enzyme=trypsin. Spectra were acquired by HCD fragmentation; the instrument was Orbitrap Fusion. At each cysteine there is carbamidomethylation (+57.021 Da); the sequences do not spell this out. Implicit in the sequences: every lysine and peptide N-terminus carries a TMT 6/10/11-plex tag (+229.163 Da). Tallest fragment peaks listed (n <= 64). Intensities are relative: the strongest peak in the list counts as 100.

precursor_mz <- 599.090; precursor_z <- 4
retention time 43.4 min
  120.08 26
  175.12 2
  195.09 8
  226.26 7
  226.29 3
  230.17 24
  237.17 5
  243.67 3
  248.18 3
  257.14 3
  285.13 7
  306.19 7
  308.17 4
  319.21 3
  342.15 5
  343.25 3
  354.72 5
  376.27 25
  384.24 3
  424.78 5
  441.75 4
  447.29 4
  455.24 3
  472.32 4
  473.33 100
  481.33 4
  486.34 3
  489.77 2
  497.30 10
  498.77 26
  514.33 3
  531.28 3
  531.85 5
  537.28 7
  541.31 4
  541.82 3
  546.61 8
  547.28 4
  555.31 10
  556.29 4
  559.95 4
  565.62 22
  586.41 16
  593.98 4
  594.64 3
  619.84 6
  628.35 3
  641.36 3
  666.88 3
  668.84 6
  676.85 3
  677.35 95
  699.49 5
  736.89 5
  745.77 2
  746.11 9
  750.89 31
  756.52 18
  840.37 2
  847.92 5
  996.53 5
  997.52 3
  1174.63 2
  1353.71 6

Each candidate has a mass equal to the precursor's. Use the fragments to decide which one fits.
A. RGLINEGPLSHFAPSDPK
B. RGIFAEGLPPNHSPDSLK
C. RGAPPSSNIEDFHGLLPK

C

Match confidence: firm
Assignments: 473.33 [y2], 677.35 [b11++], 750.89 [b12++], 498.77 [b8++], 120.08 [immonium F], 376.27 [y1], 230.17 [cleaved tag], 565.62 [b14+++], 756.52 [y5], 586.41 [y3], 555.31 [b9++], 497.30 [b3-NH3], 195.09 [internal-HG], 546.61 [b13+++], 285.13 [internal-FH], 306.19 [b4++], 619.84 [b10++], 668.84 [b11-NH3++], 1353.71 [b11], 342.15 [internal-FHG], 699.49 [y4], 354.72 [b5++], 237.17 [y2++], 996.53 [b8], 847.92 [b14++], 447.29 [y6++], 308.17 [internal-HGL], 441.75 [b7++], 514.33 [b3], 257.14 [internal-FH-CO], 486.34 [a3], 455.24 [internal-FHGL], 489.77 [b8-H2O++]